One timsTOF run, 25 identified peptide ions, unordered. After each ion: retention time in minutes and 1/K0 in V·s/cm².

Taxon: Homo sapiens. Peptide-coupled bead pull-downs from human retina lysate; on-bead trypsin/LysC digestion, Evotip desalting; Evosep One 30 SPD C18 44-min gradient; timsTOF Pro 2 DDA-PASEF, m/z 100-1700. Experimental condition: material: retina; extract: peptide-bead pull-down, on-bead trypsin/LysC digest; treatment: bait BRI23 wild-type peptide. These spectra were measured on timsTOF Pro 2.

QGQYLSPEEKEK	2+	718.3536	8.9	1.037
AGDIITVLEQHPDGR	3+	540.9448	32.1	0.839
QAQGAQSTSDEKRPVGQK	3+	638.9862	4.9	0.854
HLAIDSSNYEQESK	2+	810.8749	13.4	1.055
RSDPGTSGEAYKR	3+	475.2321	5.3	0.797
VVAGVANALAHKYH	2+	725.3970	18.9	1.076
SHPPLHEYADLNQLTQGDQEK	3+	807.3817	22.9	0.962
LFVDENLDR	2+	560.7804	23.5	0.882
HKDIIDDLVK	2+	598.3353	22.4	0.946
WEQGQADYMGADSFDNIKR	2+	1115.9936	26.6	1.220
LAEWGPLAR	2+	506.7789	28.2	0.844
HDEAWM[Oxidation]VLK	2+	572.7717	20.7	0.910
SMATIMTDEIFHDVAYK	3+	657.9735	41.5	0.914
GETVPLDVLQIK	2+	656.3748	36.2	0.972
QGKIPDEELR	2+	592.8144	11.9	0.920
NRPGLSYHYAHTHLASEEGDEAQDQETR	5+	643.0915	12.8	0.937
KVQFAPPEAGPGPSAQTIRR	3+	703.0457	18.7	1.027
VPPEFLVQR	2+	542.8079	26.6	0.867
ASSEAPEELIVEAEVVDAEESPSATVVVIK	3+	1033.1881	42.3	1.192
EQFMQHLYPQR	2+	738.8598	22.5	1.014
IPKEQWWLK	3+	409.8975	27.6	0.750
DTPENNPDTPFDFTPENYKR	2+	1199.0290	30.2	1.235
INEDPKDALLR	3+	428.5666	18.2	0.765
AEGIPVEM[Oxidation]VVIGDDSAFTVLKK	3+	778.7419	37.7	1.032
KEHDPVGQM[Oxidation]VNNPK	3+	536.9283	6.2	0.789